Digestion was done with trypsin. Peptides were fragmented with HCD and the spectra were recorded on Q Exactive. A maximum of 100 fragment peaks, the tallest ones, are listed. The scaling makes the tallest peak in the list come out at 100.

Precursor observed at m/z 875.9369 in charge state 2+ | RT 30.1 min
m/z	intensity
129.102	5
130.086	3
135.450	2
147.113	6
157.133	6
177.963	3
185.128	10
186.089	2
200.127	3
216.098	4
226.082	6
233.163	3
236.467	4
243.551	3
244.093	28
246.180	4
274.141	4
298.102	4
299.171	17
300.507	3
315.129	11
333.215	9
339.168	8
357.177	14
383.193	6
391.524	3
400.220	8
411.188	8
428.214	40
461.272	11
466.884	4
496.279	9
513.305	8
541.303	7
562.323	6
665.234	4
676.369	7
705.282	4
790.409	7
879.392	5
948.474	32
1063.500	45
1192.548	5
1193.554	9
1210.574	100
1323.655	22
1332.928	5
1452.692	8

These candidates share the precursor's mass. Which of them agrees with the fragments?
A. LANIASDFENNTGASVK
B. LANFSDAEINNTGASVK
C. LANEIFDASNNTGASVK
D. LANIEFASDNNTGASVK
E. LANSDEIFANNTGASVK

The answer is C, LANEIFDASNNTGASVK. Totals of matched b and y ions: 10 for A, 10 for B, 16 for C, 13 for D and 10 for E.

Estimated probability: 0.99
Fragment ions:
- 147.113: y1
- 246.180: y2
- 333.215: y3
- 461.272: y5
- 562.323: y6
- 676.369: y7
- 790.409: y8
- 948.474: y10
- 1063.500: y11
- 1210.574: y12
- 1323.655: y13
- 1452.692: y14
- 185.128: b2
- 299.171: b3
- 428.214: b4
- 541.303: b5
- 129.102: y1-H2O
- 130.086: y1-NH3
- 1192.548: y12-H2O
- 1193.554: y12-NH3
- 411.188: b4-NH3
- 157.133: a2
- 400.220: a4
- 513.305: a5
- 186.089: internal-AN
- 216.098: internal-NT
- 226.082: internal-NE-H2O
- 244.093: internal-NE
- 315.129: internal-ANE
- 339.168: internal-NEI-H2O
- 357.177: internal-NEI